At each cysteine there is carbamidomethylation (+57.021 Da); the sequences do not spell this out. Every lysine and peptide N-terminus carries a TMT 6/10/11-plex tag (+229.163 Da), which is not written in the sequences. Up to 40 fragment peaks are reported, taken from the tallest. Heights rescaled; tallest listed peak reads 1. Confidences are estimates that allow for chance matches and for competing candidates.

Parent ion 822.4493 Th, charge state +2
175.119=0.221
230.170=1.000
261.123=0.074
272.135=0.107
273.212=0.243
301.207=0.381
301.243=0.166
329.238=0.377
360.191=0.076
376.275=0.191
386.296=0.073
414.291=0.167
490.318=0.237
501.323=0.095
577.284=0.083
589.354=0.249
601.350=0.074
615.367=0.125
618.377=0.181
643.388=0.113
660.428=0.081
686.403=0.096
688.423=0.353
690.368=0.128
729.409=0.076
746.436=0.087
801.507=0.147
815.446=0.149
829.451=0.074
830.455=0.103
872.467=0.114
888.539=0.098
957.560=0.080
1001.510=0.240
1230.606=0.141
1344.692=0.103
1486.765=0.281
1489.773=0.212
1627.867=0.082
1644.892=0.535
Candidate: ALSNAEGEVAALNR
Posterior probability: 0.99
Next best: -
Theoretical neutral mass: 1642.8841 Da | Intensity explained: 45% | Bonds covered: 9 of 13 | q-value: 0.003 | Order not shown by the fragments: V9-N13
Fragment annotation: 230.170 tag ion, 301.207 b1+, 273.212 a1+, 1001.510 b8+, 175.119 y1+, 414.291 b2+, 815.446 b6+, 1230.606 y12+, 615.367 b4+, 872.467 b7+, 643.388 y6+, 272.135 y2-NH3+, 686.403 b5+, 501.323 b3+, 829.451 y8+, 386.296 a2+

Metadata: Recorded for this sample: organism: Eulimnogammarus cyaneus; material: whole body; mixed conditions: heat shock (24.6 °C, 24 h), control 6 °C before and after exposition, pooled reference. Digestion enzyme: trypsin. Mass spectrometer used: Q Exactive. Note that fragments of known charge are reported as if singly charged.